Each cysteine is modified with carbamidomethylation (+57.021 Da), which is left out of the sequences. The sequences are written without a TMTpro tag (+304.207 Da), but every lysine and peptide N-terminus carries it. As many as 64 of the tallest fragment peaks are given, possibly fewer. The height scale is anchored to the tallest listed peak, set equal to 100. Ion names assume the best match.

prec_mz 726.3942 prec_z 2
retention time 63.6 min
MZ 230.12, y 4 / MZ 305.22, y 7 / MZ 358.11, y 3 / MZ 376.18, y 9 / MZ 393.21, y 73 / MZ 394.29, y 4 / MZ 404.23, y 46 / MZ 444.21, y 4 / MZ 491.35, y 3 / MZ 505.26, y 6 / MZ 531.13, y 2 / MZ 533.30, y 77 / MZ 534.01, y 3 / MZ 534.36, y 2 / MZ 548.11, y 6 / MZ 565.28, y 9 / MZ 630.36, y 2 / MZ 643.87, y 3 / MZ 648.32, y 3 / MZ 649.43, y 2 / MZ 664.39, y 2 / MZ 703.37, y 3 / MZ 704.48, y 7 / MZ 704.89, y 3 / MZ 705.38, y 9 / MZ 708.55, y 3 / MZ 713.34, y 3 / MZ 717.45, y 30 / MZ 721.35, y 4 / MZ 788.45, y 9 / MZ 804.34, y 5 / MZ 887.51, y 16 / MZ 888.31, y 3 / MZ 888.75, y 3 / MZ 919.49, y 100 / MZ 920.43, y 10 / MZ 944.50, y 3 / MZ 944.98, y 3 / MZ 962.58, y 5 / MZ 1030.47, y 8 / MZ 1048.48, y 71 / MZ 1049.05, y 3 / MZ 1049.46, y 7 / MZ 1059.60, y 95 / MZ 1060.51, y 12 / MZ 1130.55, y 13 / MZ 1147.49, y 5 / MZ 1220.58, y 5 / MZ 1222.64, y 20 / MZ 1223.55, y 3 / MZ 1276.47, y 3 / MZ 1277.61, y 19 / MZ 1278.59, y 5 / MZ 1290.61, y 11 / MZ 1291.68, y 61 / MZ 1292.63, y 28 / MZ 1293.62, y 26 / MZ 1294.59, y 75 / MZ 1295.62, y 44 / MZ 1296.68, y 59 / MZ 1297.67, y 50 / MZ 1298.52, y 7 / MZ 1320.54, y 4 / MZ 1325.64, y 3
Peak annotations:
mz,ion
393.21,y3 +AFR
565.28,y5 +GD
664.39,y6 +V
721.35,y7 +G
919.49,y9 +PT
1048.48,y10 +E
404.23,b1 +V
533.30,b2 +E
630.36,b3 +P
788.45,b5 +TG
887.51,b6 +V
944.50,b7 +G
1059.60,b8 +D
1130.55,b9 +A
1277.61,b10 +F
305.22,y2-NH3
804.34,y8-H2O
1030.47,y10-H2O
713.34,b4-H2O
505.26,a2
376.18,a1 or y3-NH3
717.45,prec-H2O 2+
394.29,y3 13C
920.43,y9 13C
1060.51,b8 13C
1278.59,b10 13C
Best hit: VEPTGVGDAFR
Est. probability: 99%
Could also be: n/a
PTMs: only the fixed ones; Theoretical neutral mass: 1450.7741 Da; Intensity explained: 57%; Bond coverage: 10 of 10; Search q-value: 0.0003; Protein's organism: Streptomyces formicae; Measured neutral mass: 1450.774 Da; Order taken from the database: none

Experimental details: Material from Streptomyces formicae was analysed. Sample details: material: whole-cell biomass; medium: SFM agar; time: 5 days growth. The digestion used trypsin. Acquisition details: instrument Orbitrap Eclipse, fragmentation CID. Fragment m/z values are accurate only to about 0.5.